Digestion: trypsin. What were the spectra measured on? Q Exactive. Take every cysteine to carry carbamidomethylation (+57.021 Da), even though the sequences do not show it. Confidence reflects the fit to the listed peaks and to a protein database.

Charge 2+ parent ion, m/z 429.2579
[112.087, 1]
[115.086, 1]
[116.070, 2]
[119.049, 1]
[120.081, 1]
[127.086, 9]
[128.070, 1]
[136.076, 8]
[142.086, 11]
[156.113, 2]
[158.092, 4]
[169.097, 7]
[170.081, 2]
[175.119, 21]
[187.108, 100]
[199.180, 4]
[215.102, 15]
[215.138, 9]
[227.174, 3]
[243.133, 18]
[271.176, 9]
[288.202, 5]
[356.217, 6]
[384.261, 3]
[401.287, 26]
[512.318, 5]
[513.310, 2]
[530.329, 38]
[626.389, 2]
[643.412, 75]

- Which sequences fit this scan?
  DVLELIR, probability 0.98

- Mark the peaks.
  187.108 a2, 643.412 y5, 530.329 y4, 401.287 y3, 175.119 y1, 243.133 LE internal, 215.102 b2, 215.138 LE-CO internal, 271.176 y2-NH3, 356.217 LEL internal, 512.318 y4-H2O, 288.202 y2, 199.180 LI-CO internal, 158.092 y1-NH3, 384.261 y3-NH3, 227.174 LI internal, 626.389 y5-NH3, 112.087 immonium R-NH3

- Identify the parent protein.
  Cyclic nucleotide-binding domain-containing protein (HMPREF9195_00353, A0AA87NTG0, Treponema medium), residues 212 to 218; it is shared, with other genes numbering 1.

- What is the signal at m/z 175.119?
  m/z: 175.119 | Ion: y1 | Description: the last residue (R), charge 1+

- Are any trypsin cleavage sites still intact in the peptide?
  None were missed.

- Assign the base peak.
  The peak at m/z 187.108 is the ion a2, which here means the first 2 residues (DV), charge 1+, minus CO.